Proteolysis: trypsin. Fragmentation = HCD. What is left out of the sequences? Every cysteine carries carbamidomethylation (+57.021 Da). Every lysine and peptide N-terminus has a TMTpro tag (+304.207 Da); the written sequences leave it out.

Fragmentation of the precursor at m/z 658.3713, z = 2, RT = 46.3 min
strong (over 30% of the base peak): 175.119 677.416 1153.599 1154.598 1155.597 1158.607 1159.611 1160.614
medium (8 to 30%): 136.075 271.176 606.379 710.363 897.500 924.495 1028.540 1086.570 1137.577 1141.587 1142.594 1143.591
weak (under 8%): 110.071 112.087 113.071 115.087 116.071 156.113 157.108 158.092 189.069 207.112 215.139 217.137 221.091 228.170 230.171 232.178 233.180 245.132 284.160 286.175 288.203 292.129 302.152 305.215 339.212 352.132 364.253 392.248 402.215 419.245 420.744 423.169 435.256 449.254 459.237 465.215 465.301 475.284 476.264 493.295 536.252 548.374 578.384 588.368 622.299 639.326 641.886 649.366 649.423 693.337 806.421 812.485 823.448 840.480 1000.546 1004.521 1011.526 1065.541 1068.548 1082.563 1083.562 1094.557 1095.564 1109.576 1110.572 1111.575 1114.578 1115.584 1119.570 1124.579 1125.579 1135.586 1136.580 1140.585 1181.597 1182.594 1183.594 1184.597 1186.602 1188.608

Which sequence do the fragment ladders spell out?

Neutral precursor mass: 1314.728 Da, from m/z 658.3713 at charge 2+.

y ladder as read from the C-terminus, with water plus a proton (19.018) as the base:
y1 175.119: +156.101 = R
y2 288.203: +113.084 = L/I
y3 419.245: +131.042 = M
y4 476.264: +57.019 = G
y5 639.326: +163.062 = Y
y6 710.363: +71.037 = A
y7 823.448: +113.085 = L/I
y8 924.495: +101.047 = T
Beyond the last y ion, up to the whole peptide (MH+): 391.24 = S with the terminal +304.21

b ladder, read from the N-terminal end, beginning with a proton (1.007):
b1 392.248: +391.241 = S with the terminal +304.21
b2 493.295: +101.047 = T
b3 606.379: +113.084 = L/I
b4 677.416: +71.037 = A
b5 840.480: +163.064 = Y
b6 897.500: +57.020 = G
b7 1028.540: +131.040 = M
What remains between the final b ion and the whole peptide (MH+, less water)? 269.18 = tentatively L/I + R, order unknown

Peptide: STLAYGMLR | calculated mass: 1314.729 Da. The mass differences alone cannot distinguish L from I.

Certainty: firm, 99%
Peaks accounted for: 175.119 [y(1)+], 288.203 [y(2)+], 419.245 [y(3)+], 476.264 [y(4)+], 639.326 [y(5)+], 710.363 [y(6)+], 823.448 [y(7)+], 924.495 [y(8)+], 392.248 [b(1)+], 493.295 [b(2)+], 606.379 [b(3)+], 677.416 [b(4)+], 840.480 [b(5)+], 897.500 [b(6)+], 1028.540 [b(7)+], 157.108 [y(1)-H2O+], 158.092 [y(1)-NH3+], 271.176 [y(2)-NH3+], 402.215 [y(3)-NH3+], 459.237 [y(4)-NH3+], 622.299 [y(5)-NH3+], 693.337 [y(6)-NH3+], 806.421 [y(7)-NH3+], 475.284 [b(2)-H2O+], 588.368 [b(3)-H2O+], 364.253 [a(1)+], 465.301 [a(2)+], 578.384 [a(3)+], 649.423 [a(4)+], 812.485 [a(5)+], 1000.546 [a(7)+], 649.366 [precursor-H2O++], 286.175 [internal-TLA], 292.129 [internal-AYG], 302.152 [internal-GML], 352.132 [internal-YGM], 423.169 [internal-AYGM], 465.215 [internal-YGML], 112.087 [imm. R-NH3], 136.075 [imm. Y], 305.215 [cleaved tag]